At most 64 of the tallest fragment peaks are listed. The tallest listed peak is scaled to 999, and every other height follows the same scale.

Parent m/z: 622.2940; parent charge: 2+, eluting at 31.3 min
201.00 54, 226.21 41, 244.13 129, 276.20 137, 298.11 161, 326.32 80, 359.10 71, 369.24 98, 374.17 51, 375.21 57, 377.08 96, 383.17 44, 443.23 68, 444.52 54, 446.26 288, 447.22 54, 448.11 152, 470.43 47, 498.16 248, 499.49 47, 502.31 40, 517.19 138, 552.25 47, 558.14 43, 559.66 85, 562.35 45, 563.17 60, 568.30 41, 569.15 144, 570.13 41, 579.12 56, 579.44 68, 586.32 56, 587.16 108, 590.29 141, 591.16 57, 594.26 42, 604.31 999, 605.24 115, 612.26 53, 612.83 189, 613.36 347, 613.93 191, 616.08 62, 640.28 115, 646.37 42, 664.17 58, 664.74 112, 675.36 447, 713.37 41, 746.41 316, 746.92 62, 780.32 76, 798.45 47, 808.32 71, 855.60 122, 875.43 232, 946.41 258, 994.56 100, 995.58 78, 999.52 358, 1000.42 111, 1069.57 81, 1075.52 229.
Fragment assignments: 298.11 (b3), 369.24 (b4), 375.21 (y3), 446.26 (y4), 447.22 (y4 13C), 498.16 (b5), 517.19 (y5), 569.15 (b6), 570.13 (b6 13C), 586.32 (y6-18), 604.31 (y6), 605.24 (y6 13C), 612.26 (a7), 613.36 (precursor-18(2+)), 640.28 (b7), 675.36 (y7), 746.41 (y8), 780.32 (b9-18), 798.45 (b9), 875.43 (y9), 946.41 (y10), 1069.57 (b12), 1075.52 (y11)
Possible peptides:
- PAEAEAASAAAER - 0.90
- SSSPSPPASPSSR - 0.05
More than one peptide fits the precursor and some of the fragments.
Modifications: none
Chemical formula: C50H82N16O21
Calculated mass: 1242.5840 Da
Error: -8.5 ppm
Intensity explained: 57%
Bonds covered: 10 of 12
Measured neutral mass: 1242.573 Da

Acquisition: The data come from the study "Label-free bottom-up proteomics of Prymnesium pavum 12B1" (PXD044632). The origin of the sample is Prymnesium parvum. Lyophilized cells lysed in urea/SDS buffer, sonicated, reduced (DTT), alkylated (IAA), trypsin digested; nanoLC C18 (150 mm) 183-min gradient, Orbitrap Fusion positive mode, data-dependent HCD with ion-trap MS2. Recorded for this sample: strain: 12B1; material: lyophilized cell pellet; extract: tryptic peptides (urea/SDS lysate). Digestion of the proteins employed trypsin. Which instrument and fragmentation? Orbitrap Fusion and CID. Fragment masses are of low resolution, good to about 0.5 m/z.